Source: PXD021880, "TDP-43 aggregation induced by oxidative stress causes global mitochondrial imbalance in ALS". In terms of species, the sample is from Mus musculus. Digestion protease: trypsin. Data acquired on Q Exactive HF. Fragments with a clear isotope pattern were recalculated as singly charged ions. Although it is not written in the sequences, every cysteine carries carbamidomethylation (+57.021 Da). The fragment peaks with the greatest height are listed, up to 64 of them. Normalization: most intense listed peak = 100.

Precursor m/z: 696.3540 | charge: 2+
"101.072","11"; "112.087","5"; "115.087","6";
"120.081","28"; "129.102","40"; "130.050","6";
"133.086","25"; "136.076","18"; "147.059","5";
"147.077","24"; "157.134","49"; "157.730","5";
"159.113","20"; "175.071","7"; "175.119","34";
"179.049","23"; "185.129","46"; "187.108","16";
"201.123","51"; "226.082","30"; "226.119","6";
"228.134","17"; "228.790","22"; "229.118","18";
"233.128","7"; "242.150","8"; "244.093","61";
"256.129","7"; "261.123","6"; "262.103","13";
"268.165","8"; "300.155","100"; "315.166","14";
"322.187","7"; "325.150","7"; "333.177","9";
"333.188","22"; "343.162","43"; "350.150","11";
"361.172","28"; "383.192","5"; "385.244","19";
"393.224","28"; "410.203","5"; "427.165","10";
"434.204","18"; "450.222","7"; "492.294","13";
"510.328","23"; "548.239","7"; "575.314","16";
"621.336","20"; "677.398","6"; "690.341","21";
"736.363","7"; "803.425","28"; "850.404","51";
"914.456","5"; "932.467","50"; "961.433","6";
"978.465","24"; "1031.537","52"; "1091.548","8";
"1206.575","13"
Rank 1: SSSVVELDLEGTR - confident
Modifications: none
Molecular formula: C57H98N16O24
Precursor mass error: -0.4 ppm
Explained intensity: 40%
Bond coverage: 9 of 12
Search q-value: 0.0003
Source protein: La-related protein 7 (Larp7, Q05CL8)
Organism: Mus musculus
Residues whose order the peaks leave open: L9-E10, G11-T12
Matched peaks: R-NH3 immonium at 112.087 | a2 at 147.077 | b2 at 175.071 | y1 at 175.119 | b3-H2O at 244.093 | b3 at 262.103 | int. LEG at 300.155 | a4 at 333.177 | y3 at 333.188 | b4-H2O at 343.162 | b4 at 361.172 | y5 at 575.314 | y6 at 690.341 | y7 at 803.425 | y8-H2O at 914.456 | y8 at 932.467 | y9 at 1031.537